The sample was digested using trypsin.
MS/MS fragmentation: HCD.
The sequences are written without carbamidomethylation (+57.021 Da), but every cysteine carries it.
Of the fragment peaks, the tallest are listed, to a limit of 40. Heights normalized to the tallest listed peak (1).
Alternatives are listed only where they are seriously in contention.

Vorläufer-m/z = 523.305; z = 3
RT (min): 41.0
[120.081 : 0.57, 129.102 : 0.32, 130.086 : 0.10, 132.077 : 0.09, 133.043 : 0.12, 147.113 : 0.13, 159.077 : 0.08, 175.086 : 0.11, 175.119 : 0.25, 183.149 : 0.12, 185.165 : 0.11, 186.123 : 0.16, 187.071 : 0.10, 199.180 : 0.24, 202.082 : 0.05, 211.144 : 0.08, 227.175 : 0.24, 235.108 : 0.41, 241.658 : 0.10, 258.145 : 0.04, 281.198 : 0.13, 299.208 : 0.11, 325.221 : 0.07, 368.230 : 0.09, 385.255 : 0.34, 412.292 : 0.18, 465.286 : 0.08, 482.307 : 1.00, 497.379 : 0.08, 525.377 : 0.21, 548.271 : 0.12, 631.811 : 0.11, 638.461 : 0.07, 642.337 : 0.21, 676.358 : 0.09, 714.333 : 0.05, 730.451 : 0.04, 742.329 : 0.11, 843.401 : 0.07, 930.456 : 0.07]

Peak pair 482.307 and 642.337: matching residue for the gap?
The gap amounts to 160.030; the matching residue is cysteine (C) with carbamidomethylation at residue mass 160.031.

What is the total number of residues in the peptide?
It contains 14 residues.

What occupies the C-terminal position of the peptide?
Arginine (R)

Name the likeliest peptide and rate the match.
GKLILISSNCPPLR
Confidence: 99%
Not ruled out: none found

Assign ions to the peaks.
{"Imm-C(cam)": 133.043, "y1+": 175.119, "internal PL-CO": 183.149, "b2+": 186.123, "internal LI-CO": 199.180, "internal SN": 202.082, "internal PL": 211.144, "internal LI": 227.175, "y4++": 241.658, "b3-H2O+": 281.198, "b3+": 299.208, "y3-NH3+": 368.230, "y3+": 385.255, "b4+": 412.292, "y4-NH3+": 465.286, "y4+": 482.307, "a5+": 497.379, "b5+": 525.377, "b6+": 638.461, "y5+": 642.337}

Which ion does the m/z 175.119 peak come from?
For m/z 175.119, the assignment is y1+: the last residue (R), charge 1+.